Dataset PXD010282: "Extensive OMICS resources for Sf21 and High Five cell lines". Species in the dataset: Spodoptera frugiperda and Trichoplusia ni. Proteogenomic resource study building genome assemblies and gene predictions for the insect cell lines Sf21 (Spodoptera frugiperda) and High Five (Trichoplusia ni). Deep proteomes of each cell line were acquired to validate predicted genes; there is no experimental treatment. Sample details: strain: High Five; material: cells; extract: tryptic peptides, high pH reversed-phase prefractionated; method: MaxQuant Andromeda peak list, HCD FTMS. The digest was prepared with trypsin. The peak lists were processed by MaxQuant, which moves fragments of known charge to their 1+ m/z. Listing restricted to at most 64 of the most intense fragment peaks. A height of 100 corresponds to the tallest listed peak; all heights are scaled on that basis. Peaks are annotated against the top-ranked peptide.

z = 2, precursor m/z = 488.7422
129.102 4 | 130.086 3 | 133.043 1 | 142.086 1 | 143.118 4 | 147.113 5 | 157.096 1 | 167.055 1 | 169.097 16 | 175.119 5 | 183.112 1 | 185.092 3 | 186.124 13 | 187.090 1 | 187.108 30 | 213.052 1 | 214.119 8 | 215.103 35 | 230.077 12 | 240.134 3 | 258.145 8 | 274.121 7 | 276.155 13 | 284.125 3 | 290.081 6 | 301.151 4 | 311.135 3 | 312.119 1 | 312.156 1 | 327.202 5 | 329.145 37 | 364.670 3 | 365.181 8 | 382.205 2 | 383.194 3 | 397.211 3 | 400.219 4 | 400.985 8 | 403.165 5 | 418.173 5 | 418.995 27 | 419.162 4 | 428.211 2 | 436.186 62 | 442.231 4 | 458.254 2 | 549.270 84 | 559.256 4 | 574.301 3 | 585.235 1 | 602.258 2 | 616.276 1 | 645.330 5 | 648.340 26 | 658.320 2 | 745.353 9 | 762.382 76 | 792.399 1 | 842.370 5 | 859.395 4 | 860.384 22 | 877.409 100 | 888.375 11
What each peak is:
y1-H2O 129.102
y1-NH3 130.086
imm C(cam) 133.043
y1 147.113
internal NV-CO 186.124
a2 187.108
internal NV 214.119
b2 215.103
internal DN 230.077
y2-H2O 258.145
internal LC(+57.02) 274.121
y2 276.155
internal C(+57.02)E 290.081
a3 301.151
b3-H2O 311.135
b3-NH3 312.119
internal NVL 327.202
b3 329.145
a4 400.219
internal LC(+57.02)E 403.165
y3-H2O 418.173
y3-NH3 419.162
b4 428.211
y3 436.186
internal DNVL 442.231
y4 549.270
y5 648.340
y6-NH3 745.353
y6 762.382
y7-H2O 859.395
y7-NH3 860.384
y7 877.409
Rank 1: VDNVLC(+57.02)EK, probability 0.99
PTMs: carbamidomethylation on C6 | Molecular formula: C40H69N11O15S | Error: +0.3 ppm | Bonds covered: 7 of 7 | Protein's organism: Trichoplusia ni | Neutral mass: 975.470 Da | Residues whose order the peaks leave open: none